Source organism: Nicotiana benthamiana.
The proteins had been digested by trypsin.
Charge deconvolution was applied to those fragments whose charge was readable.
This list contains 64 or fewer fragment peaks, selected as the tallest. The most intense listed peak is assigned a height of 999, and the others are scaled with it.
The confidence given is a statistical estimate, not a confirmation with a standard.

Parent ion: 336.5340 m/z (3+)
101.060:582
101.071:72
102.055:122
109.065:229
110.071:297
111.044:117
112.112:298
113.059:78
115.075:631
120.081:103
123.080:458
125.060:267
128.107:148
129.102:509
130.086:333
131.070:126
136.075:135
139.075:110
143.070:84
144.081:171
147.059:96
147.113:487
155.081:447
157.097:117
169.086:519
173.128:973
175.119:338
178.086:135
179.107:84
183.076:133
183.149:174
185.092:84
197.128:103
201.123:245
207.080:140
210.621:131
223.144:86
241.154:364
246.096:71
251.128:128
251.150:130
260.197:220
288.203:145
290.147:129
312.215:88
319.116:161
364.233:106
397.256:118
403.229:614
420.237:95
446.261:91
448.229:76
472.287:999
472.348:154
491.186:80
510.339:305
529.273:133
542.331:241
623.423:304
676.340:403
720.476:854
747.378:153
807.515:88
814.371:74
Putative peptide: EASPIIHLK
Probability correct: 0.99
Competing matches: none in contention
Molecular formula: C46H78N12O13; Precursor error: -1.0 ppm; Share of listed intensity explained: 26%; Neutral mass: 1006.580 Da; Stretches of unproven order: E1-A2
Fragment ions:
a1	102.055
H immonium	110.071
y1-H2O	129.102
y1-NH3	130.086
y1	147.113
b2-H2O	183.076
y2	260.197
y5 2+	312.215
internal-IIH	364.233
y3	397.256
y4	510.339
y5	623.423
y6	720.476
y7	807.515